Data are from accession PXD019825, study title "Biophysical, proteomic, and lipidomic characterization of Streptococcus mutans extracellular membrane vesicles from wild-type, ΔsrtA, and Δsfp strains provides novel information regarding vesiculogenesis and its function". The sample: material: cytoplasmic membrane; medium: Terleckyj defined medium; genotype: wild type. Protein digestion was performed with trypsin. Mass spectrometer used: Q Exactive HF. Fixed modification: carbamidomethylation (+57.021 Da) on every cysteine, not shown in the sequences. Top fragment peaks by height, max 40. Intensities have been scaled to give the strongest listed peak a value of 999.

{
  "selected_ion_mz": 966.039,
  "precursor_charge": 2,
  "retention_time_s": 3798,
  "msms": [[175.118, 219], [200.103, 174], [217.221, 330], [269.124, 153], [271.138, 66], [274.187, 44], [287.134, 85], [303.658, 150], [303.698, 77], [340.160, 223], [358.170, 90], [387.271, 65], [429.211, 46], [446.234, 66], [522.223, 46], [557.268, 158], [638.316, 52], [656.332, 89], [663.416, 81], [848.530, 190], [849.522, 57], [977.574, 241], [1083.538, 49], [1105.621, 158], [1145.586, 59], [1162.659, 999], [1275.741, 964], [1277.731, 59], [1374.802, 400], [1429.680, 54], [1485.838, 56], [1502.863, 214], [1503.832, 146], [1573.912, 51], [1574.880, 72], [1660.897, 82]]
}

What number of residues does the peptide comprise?
Number of residues: 19.

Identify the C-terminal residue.
Arginine (R)

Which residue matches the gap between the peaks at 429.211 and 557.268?
Gap: 128.057 | Match: glutamine (Q) | Residue mass: 128.059

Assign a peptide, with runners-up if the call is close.
AAGASAQVLGQEGKYILVR (0.99)

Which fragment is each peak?
1162.659 [y10], 1275.741 [y11], 1374.802 [y12], 977.574 [y8], 340.160 [b5-H2O], 175.118 [y1], 1502.863 [y13], 848.530 [y7], 200.103 [b3], 1105.621 [y9], 557.268 [b7], 269.124 [internal SAQ-H2O], 358.170 [b5], 656.332 [b8], 287.134 [internal SAQ], 663.416 [y5], 271.138 [b4], 387.271 [y3], 1485.838 [y13-NH3], 638.316 [b8-H2O], 1573.912 [y14], 1083.538 [b12], 429.211 [b6], 274.187 [y2]

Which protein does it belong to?
Large ribosomal subunit protein uL2 (rplB, A0AAX1K108), residues 157 to 175.

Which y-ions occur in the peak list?
y1, y2, y3, y5, y7, y8, y9, y10, y11, y12, y13 and y14.

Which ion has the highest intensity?
m/z 1162.659 represents y10, namely the last 10 residues (GQEGKYILVR), charge 1+.